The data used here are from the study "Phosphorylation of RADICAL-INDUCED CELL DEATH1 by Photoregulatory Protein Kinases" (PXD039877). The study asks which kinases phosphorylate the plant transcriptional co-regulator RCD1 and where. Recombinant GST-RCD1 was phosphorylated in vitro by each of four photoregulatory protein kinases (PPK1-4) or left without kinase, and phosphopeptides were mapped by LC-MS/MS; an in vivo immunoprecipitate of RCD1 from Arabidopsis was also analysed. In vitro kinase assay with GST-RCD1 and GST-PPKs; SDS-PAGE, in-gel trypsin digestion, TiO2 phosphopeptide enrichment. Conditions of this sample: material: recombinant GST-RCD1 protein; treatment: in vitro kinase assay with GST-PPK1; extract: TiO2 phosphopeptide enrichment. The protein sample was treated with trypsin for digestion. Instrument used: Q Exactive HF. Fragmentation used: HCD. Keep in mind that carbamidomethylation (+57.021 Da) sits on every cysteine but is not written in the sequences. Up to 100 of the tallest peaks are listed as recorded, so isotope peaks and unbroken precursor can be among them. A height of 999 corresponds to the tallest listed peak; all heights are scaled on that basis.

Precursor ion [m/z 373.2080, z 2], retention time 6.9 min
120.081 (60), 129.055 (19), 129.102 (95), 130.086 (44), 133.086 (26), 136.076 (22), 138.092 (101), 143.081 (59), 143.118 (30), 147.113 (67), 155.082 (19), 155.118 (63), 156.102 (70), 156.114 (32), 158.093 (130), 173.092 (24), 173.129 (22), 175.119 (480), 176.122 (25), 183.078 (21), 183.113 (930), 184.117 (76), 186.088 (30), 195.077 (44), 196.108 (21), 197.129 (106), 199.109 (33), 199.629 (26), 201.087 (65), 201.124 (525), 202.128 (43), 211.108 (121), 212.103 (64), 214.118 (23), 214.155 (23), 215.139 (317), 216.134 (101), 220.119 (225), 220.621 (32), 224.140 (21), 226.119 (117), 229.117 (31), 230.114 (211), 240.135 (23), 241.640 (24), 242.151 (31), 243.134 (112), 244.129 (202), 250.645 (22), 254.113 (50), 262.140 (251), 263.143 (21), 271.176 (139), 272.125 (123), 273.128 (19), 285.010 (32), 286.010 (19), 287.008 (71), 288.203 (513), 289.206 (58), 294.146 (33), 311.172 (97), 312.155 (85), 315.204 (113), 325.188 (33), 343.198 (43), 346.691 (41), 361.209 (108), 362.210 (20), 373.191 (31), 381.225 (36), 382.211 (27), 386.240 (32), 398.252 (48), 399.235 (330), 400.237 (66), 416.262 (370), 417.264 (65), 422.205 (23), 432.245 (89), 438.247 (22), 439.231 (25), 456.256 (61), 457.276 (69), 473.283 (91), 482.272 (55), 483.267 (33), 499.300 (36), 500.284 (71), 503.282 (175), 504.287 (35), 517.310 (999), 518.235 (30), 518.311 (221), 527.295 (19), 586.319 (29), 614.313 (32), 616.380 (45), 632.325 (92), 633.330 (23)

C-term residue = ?
Lysine (K).

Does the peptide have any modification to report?
The answer is yes: formylation on S6.

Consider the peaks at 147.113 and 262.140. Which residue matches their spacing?
gap=115.027; residue=serine (S) with formylation; residue mass=115.027

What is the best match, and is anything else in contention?
LEAAVS[Formyl]K [high, 90%]

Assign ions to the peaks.
147.11: y1, 262.14: y2, 361.21: y3, 432.25: y4, 503.28: y5, 632.33: y6, 243.13: b2, 129.10: y1-18, 130.09: y1-17, 244.13: y2-18, 343.20: y3-18, 614.31: y6-18, 215.14: a2, 263.14: y2 isotope, 362.21: y3 isotope, 504.29: y5 isotope, 633.33: y6 isotope

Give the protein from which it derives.
Inactive poly [ADP-ribose] polymerase RCD1 (RCD1, Q8RY59), residues 247 to 253 (not unique: other genes encoding it, 3).